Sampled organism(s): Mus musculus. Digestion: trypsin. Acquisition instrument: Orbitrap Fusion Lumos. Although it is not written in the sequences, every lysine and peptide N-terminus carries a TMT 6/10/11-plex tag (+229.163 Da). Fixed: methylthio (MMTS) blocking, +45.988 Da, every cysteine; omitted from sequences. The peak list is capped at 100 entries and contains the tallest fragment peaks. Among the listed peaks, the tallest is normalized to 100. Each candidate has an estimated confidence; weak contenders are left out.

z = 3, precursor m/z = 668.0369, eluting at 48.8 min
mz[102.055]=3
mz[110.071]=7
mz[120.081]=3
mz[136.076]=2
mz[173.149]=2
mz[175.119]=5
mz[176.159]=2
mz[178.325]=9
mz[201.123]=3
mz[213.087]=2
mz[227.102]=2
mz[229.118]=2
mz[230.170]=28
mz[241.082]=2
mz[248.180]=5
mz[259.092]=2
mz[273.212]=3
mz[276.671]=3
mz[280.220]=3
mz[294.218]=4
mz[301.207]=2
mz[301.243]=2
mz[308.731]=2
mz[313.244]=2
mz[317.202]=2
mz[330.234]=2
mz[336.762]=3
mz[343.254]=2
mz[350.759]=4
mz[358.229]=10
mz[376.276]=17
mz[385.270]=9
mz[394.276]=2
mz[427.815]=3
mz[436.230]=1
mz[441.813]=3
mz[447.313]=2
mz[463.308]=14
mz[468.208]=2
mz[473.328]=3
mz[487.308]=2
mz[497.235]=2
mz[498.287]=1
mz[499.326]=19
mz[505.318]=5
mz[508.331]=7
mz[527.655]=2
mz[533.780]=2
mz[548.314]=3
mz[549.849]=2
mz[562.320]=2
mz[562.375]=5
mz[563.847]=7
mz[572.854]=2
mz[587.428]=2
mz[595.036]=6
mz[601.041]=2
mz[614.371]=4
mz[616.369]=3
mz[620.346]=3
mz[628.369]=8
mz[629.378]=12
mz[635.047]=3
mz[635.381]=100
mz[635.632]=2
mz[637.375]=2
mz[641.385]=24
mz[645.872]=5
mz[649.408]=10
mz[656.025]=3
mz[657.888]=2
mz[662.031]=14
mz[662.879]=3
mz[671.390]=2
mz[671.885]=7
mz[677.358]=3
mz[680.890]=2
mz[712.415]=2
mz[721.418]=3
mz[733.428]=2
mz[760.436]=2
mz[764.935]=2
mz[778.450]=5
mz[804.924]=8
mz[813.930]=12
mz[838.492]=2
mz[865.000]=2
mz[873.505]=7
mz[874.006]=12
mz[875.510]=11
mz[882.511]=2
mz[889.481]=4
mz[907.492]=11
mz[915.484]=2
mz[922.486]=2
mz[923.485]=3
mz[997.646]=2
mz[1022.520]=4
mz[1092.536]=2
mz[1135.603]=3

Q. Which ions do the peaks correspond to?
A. 102.055 immonium E; 201.123 int LD-28; 229.118 int LD; 230.170 whole tag; 241.082 int EE-18; 259.092 int EE; 294.218 b(1)^2; 350.759 b(2)^2; 376.276 y(1); 385.270 b(3)-98^2; 441.813 b(4)-98^2; 463.308 y(2); 499.326 b(5)-98^2; 548.314 b(5)^2; 562.375 y(3); 563.847 b(6)-98^2; 587.428 b(1); 628.369 b(7)-98^2; 635.381 p-98^3; 649.408 y(4); 662.031 p-18^3; 671.885 b(8)-98^2; 677.358 b(7)^2; 721.418 b(9)-98^2; 760.436 y(5)-18; 764.935 b(10)-98^2; 778.450 y(5); 804.924 b(10)-18^2; 813.930 b(10)^2; 889.481 y(6)-18; 907.492 y(6); 997.646 b(5)-98; 1022.520 y(7); 1135.603 y(8)

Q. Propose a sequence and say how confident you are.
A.
1. KLS(+79.97)LDEESVSK, probable, 90%

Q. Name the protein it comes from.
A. Trafficking protein, kinesin binding 2 (Trak2, Q6P9N8), residues 385 to 395.

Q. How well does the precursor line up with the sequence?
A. The calculated m/z equals 668.0407; accordingly, the error equals -5.7 ppm.

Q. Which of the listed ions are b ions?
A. b1, b2, b5, b7 and b10.

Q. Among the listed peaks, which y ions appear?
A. y1, y2, y3, y4, y5, y6, y7 and y8.